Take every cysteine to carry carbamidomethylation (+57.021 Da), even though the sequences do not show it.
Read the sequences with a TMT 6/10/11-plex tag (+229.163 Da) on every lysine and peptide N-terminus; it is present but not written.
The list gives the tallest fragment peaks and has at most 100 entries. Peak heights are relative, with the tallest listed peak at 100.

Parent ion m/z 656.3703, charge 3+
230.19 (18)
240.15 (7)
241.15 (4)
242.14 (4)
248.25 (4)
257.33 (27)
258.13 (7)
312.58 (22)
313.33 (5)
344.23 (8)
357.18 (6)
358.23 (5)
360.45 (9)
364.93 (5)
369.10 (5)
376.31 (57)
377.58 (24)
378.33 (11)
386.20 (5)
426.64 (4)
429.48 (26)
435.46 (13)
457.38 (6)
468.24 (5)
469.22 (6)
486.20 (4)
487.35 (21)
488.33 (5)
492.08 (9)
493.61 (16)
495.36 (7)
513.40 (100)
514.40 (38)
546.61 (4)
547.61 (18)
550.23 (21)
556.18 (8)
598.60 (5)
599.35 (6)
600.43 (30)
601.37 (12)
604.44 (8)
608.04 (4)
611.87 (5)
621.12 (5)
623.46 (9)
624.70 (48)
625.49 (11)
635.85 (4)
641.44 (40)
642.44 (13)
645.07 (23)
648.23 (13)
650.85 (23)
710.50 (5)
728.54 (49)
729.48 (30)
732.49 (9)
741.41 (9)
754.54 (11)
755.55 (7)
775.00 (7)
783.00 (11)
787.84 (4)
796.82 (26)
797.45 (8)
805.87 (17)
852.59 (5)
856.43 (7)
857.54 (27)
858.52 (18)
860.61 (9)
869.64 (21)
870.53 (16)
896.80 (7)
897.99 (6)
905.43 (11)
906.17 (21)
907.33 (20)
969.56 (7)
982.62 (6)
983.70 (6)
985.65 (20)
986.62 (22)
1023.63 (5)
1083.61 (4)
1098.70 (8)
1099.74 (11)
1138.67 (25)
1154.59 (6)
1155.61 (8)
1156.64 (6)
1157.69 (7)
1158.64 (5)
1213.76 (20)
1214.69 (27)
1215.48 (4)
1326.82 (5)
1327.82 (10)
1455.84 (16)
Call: QELQEQLDLQHK, probability 0.99
Modified residues: only the fixed ones
Theoretical neutral mass: 1966.0889 Da
Share of listed intensity explained: 44%
Cleavages seen: 10 of 11
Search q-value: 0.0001
Protein: Mitotic spindle assembly checkpoint protein MAD1 (MAD1L1, Q9Y6D9)
Residues: 188-199
Residues the ladder does not order: Q4-E5
Fragment matches: y1 (376.31); y2 (513.40); y2++ (257.33); y3 (641.44); y4 (754.54); y5 (869.64); y5++ (435.46); y6 (982.62); y6++ (492.08); y10++ (741.41); y11++ (805.87); b2 (487.35); b3 (600.43); b5 (857.54); b5++ (429.48); b6 (985.65); b6++ (493.61); b7 (1098.70); b8 (1213.76); b9 (1326.82); y2-H2O (495.36); y3-H2O (623.46); y5-NH3 (852.59); b4-H2O (710.50); b11++ or y11-H2O++ (796.82); b2 iso1 (488.33); y2 iso1 (514.40); b3 iso1 (601.37); y3 iso1 (642.44); b5 iso1 (858.52)

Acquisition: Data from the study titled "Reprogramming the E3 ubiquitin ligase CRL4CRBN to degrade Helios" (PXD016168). Source organism: Homo sapiens. The sample: run type: fraction series; strain: Jurkat; material: cells; health: T-cell acute lymphoblastic leukemia cell line; time: 4 hours; tmt channels: vehicle (DMSO) x3, ALV1 1 µM, ALV2 1 µM; fraction: 19. Enzyme: trypsin. The instrument was Orbitrap Fusion Lumos, and the fragmentation method was CID. Expect fragment mass errors of up to 0.5 m/z.